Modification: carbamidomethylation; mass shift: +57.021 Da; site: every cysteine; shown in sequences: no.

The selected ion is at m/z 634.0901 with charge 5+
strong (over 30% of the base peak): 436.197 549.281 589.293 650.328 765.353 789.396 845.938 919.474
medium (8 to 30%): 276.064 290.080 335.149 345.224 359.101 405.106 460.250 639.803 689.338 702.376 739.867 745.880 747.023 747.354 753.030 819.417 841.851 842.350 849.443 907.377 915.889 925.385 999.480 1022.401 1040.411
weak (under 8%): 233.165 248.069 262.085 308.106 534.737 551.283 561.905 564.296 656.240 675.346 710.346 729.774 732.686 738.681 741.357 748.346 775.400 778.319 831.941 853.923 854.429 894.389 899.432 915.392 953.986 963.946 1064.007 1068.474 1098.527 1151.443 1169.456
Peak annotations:
* 335.149 = y2
* 436.197 = y3
* 549.281 = y4
* 650.328 = y5
* 765.353 = y6
* 925.385 = y7
* 1040.411 = y8
* 1169.456 = y9
* 739.867 = b12^2+
* 789.396 = b13^2+
* 845.938 = b14^2+
* 564.296 = b14^3+
* 919.474 = b15^2+
* 999.480 = b16^2+
* 1064.007 = b17^2+
* 907.377 = y7-H2O
* 1022.401 = y8-H2O
* 1151.443 = y9-H2O
* 656.240 = y10-H2O^2+
* 729.774 = y11-H2O^2+
* 248.069 = int(S(+27.99)C-CO)
* 262.085 = int(TC)
* 276.064 = int(S(+27.99)C)
* 290.080 = int(CE)
* 308.106 = int(FC)
* 405.106 = int(CES(+27.99))
Peptide candidates: {"TVYCNVHKHEPLVLFCES(+27.99)CDTLTCR": "fairly confident, 90%"}
Molecular formula: C134H208N38O43S4 | Mass error: +0.0 ppm | Bonds covered: 12 of 24 | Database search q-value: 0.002 | Neutral mass: 3165.414 Da

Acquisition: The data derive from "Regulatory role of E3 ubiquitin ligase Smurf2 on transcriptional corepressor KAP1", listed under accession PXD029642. Source species: Homo sapiens. Conditions of this sample: strain: HEK293T; material: cells; genotype: FLAG-KAP1 overexpression. Peptides were produced with trypsin as the protease. Spectra were acquired by HCD fragmentation; the instrument was Q Exactive.